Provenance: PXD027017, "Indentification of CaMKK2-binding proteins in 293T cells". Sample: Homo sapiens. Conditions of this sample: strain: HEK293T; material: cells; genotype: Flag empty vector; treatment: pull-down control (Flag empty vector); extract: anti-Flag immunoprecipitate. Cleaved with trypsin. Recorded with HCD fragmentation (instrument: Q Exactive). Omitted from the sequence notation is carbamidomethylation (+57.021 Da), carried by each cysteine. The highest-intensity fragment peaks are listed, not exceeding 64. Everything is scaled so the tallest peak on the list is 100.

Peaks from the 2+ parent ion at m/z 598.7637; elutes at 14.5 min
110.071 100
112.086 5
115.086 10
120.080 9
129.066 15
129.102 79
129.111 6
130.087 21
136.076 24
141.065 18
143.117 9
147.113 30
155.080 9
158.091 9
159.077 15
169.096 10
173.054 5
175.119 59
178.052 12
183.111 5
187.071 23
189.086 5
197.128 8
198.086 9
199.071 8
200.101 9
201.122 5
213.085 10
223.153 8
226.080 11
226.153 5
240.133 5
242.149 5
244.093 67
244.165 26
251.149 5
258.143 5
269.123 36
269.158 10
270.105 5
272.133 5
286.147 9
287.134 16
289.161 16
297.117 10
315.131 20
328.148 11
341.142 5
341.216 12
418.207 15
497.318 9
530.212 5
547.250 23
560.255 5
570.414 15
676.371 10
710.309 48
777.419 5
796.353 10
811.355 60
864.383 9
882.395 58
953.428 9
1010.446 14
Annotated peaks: 175.12: y(1), 289.16: y(2), 418.21: y(3), 547.25: y(4), 710.31: y(5), 811.36: y(6), 882.40: y(7), 953.43: y(8), 1010.45: y(9), 187.07: b(2), 244.09: b(3), 315.13: b(4), 158.09: y(1)-17, 272.13: y(2)-17, 530.21: y(4)-17, 864.38: y(7)-18, 226.08: b(3)-18, 297.12: b(4)-18, 159.08: a(2), 287.13: a(4), 129.07: internal-GA, 173.05: internal-DG, 200.10: internal-GAA, 112.09: imm R-17, 136.08: imm Y
Suggested sequence: ADGAATYEENR - near certain, 99%
Modifications: none
Formula: C48H73N15O21
Calculated monoisotopic mass: 1195.5105 Da
Intensity explained: 50%
Cleavages seen: 9 of 10
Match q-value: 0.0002
From protein: Sphingosine kinase 2 (SPHK2, Q9NRA0)
Location: 137-147
Protein's organism: Homo sapiens